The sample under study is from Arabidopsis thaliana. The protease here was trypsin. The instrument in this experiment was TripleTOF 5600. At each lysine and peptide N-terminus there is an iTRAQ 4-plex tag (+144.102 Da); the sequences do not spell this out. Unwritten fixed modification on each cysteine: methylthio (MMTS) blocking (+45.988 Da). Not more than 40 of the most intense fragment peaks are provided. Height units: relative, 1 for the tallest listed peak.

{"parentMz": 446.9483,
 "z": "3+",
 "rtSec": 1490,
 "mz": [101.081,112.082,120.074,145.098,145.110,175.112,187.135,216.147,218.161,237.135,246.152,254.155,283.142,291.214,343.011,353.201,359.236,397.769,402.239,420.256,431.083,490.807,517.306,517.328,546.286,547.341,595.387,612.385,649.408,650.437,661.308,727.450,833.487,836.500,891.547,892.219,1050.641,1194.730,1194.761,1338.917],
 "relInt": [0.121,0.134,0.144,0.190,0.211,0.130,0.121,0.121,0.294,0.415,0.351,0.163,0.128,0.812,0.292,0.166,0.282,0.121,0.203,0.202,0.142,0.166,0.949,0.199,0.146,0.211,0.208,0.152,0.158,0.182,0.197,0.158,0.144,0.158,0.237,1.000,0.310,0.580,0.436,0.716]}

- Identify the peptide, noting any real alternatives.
  TIPRPIPEK
Match probability: 0.99

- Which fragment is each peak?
  cleaved tag 145.110, a1 218.161, b1 246.152, y1 291.214, b2 359.236, y2-H2O 402.239, y2 420.256, y7²⁺ 490.807, y3 517.306, y8²⁺ 547.341, b4 612.385, y5 727.450

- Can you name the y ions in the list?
  y1, y2, y3, y5, y7 and y8.

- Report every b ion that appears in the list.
  b1, b2 and b4.

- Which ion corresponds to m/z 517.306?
  mz=517.306; ion=y3; description=the last 3 residues (PEK), charge 1+